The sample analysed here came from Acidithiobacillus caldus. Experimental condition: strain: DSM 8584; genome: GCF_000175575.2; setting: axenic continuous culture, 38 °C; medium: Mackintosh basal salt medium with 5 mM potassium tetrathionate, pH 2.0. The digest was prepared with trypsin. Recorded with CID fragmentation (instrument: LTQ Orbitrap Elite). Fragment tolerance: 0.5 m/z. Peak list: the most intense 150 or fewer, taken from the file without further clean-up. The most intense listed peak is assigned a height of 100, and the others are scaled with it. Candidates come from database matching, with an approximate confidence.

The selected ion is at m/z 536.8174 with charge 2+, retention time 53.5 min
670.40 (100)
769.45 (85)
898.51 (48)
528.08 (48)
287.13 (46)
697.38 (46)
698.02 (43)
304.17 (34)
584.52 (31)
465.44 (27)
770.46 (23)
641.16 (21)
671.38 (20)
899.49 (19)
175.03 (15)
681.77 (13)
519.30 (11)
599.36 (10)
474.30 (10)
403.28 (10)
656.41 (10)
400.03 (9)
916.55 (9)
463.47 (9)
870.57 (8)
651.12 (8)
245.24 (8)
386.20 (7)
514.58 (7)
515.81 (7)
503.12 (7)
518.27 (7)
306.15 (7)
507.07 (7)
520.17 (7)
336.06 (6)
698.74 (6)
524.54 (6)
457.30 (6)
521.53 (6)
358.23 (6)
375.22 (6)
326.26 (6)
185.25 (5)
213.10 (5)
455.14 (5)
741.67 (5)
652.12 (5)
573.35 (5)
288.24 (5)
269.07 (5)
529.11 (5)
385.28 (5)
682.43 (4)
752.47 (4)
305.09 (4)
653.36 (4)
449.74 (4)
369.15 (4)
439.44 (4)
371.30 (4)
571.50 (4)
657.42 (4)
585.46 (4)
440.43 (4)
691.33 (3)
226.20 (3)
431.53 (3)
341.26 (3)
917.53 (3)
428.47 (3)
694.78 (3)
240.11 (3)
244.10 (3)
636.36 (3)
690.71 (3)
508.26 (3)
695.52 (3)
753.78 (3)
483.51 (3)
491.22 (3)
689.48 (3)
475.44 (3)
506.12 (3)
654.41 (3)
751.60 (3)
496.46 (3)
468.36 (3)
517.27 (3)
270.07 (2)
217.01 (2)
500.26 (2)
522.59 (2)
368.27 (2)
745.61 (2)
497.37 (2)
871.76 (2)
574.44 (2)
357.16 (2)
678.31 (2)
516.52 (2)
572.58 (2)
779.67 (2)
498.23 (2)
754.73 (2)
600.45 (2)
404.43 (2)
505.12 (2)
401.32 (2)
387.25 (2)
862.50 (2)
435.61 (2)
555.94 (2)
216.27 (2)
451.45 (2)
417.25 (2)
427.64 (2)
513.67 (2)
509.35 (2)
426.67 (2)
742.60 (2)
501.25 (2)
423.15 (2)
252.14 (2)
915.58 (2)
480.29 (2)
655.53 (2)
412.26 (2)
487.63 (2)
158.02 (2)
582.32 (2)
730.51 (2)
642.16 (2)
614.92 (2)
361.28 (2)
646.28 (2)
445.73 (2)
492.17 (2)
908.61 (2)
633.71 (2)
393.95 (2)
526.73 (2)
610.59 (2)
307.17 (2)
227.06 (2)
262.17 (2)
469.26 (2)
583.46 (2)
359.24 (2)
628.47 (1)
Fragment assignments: y1 175.03 | y4 474.30 | y5 573.35 | y6 670.40 | y7 769.45 | y8(2+) 463.47 | b3 403.28 | b4 500.26 | b5 599.36 | b6 656.41 | b8 898.51 | b3-NH3 386.20 | a3 375.22 | b2-NH3 or y5(2+) 287.13 | y2 or b2 304.17 | p-H2O(2+) 528.08 | b3-NH3+i 387.25 | b3+i 404.43 | y4+i 475.44 | y5+i 574.44 | b5+i 600.45 | b6+i 657.42 | y6+i 671.38 | y7+i 770.46 | b8+i 899.49
Proposed sequence: FRVPVGLER
Probability correct: 0.99
Alternative assignments: none
Mods: none
Mass error: +1.2 ppm
Matched intensity: 47%
Bond coverage: 7 of 8
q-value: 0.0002
Organism: Acidithiobacillus caldus
Neutral mass: 1071.620 Da